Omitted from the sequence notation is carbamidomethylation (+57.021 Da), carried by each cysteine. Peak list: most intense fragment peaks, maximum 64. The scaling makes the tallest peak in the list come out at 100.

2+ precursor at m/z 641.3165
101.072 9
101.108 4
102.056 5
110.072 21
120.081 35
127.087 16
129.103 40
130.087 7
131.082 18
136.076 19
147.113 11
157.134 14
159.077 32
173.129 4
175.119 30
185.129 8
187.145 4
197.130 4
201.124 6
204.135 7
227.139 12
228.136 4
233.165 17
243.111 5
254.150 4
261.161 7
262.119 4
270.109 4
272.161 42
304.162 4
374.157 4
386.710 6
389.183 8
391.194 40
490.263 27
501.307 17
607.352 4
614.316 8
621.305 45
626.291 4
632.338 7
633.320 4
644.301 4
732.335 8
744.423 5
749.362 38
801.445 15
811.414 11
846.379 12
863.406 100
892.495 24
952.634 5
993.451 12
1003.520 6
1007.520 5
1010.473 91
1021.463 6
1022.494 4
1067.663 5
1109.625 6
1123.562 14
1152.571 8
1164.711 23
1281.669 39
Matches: {"SALFNQMVSER": "firm"}
Calculated monoisotopic mass: 1280.6183 Da
Bond coverage: 9 of 10
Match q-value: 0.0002
Taxon: Enterobacter cloacae
Neutral mass: 1280.618 Da
Fragment ions:
y1 +R	175.12
y2 +E	304.16
y3 +S	391.19
y4 +V	490.26
y5 +M	621.31
y6 +Q	749.36
y7 +N	863.41
y8 +F	1010.47
y9 +L	1123.56
b2 +SA	159.08
b3 +L	272.16
y6-NH3	732.34
y7-NH3	846.38
y8-NH3	993.45
b3-H2O	254.15
b6-NH3	644.30
a2	131.08
int. AL-CO	157.13
int. AL	185.13
int. LF-CO	233.17
int. NQ	243.11
int. LF	261.16
int. FN	262.12
imm Q	101.07
imm E	102.06
imm F	120.08

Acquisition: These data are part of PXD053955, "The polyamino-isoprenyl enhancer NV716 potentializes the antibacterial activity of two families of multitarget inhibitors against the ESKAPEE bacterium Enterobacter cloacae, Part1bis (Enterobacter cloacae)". The sample derives from Enterobacter cloacae. For digestion, trypsin was used. Instrument used: Q Exactive Plus. These are deconvoluted peaks, so an ion of higher charge, the precursor included, can appear at its 1+ m/z.